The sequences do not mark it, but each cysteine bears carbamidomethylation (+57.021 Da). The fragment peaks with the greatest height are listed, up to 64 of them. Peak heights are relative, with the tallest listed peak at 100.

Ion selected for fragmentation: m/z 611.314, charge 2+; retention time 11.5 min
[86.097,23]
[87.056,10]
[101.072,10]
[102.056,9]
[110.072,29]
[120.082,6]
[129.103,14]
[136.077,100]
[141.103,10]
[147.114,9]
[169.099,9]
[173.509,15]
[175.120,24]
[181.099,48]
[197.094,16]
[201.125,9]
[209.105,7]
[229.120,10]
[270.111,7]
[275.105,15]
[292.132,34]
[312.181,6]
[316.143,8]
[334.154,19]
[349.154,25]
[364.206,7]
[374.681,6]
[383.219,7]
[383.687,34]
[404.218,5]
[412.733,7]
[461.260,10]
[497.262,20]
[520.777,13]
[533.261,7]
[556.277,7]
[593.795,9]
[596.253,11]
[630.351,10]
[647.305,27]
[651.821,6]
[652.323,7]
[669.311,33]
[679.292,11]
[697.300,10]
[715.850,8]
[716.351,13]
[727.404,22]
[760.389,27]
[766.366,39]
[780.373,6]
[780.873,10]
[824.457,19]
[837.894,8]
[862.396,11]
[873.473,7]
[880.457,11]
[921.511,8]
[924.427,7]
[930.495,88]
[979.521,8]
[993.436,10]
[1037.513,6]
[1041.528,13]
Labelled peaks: {"86.097": "L/I immonium", "87.056": "N immonium", "101.072": "Q immonium", "102.056": "E immonium", "129.103": "y1-H2O+", "136.077": "Y immonium", "147.114": "y1+", "275.105": "b2-NH3+", "292.132": "b2+", "349.154": "b3+", "404.218": "y3+", "520.777": "y9-H2O++", "533.261": "y4+", "647.305": "y5+", "760.389": "y6+", "873.473": "y7+", "930.495": "y8+", "1041.528": "y9-NH3+"}
Interpretation: YQGLINEQEK, 99%
Mods: none; Share of listed intensity explained: 42%; Source protein: Endoplasmic reticulum transmembrane protein 1 (YET1, P35723); Stretches of unproven order: Y1-Q2, Q8-E9

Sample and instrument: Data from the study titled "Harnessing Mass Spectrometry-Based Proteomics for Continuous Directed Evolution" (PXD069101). The sample under study is from Saccharomyces cerevisiae. The sample: method: nano C18 LC, Orbitrap Fusion DDA, label-free. The proteins underwent trypsin digestion. Fragmentation was carried out by HCD.